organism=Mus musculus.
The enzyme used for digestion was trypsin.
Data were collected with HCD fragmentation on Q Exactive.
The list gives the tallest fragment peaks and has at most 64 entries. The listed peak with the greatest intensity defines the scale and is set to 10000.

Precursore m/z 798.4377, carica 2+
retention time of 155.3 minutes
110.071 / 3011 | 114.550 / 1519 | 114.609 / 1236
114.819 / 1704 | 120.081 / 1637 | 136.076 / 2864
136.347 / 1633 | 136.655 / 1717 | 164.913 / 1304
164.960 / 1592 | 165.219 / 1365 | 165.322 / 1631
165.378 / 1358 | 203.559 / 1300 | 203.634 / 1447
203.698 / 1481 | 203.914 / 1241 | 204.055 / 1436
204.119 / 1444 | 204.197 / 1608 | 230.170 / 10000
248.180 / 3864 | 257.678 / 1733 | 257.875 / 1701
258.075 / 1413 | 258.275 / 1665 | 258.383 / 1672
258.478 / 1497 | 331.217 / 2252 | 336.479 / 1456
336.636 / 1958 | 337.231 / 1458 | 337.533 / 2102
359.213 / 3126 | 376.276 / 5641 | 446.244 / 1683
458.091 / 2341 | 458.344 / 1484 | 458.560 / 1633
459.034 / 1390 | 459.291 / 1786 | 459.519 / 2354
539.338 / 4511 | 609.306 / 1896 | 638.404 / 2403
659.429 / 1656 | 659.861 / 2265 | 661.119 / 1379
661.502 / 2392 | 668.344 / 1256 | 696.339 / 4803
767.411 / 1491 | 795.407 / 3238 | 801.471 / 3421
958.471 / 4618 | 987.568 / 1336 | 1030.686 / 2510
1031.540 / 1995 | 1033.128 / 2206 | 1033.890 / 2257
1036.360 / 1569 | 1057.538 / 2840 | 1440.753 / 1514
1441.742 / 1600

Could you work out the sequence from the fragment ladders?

The precursor, m/z 798.4377 with charge state 2+, has neutral mass 1594.861 Da.

y ladder as read from the C-terminus, with water plus a proton (19.018) as the base:
y1 376.276: +357.258 = K(+229.16)
y2 539.338: +163.062 = Y
y3 638.404: +99.066 = V
y4 801.471: +163.067 = Y
y ion 987.568: +186.097 = tentatively W, or S + V, order unknown
Final y -> MH+: 608.30 = an open gap

b series, N-terminal end first, starting from the mass of a proton (1.007):
b1 359.213: +358.206 = E with the terminal +229.16
b2 446.244: +87.031 = S
b3 609.306: +163.062 = Y
b4 696.339: +87.033 = S
b5 795.407: +99.068 = V
b6 958.471: +163.064 = Y
b7 1057.538: +99.067 = V
Whole peptide (MH+, less water) minus the last b ion: 520.32 = tentatively K(+229.16) + Y, order unknown

The spectrum matches (tmt)-ESYSVYVYK(tmt), whose calculated mass is 1594.865 Da.

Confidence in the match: 0.99
Fragment matches: 376.276 y1, 539.338 y2, 638.404 y3, 801.471 y4, 987.568 y6, 359.213 b1, 446.244 b2, 609.306 b3, 696.339 b4, 795.407 b5, 958.471 b6, 1057.538 b7, 331.217 a1, 668.344 a4, 767.411 a5, 136.076 Y immonium, 230.170 tag ion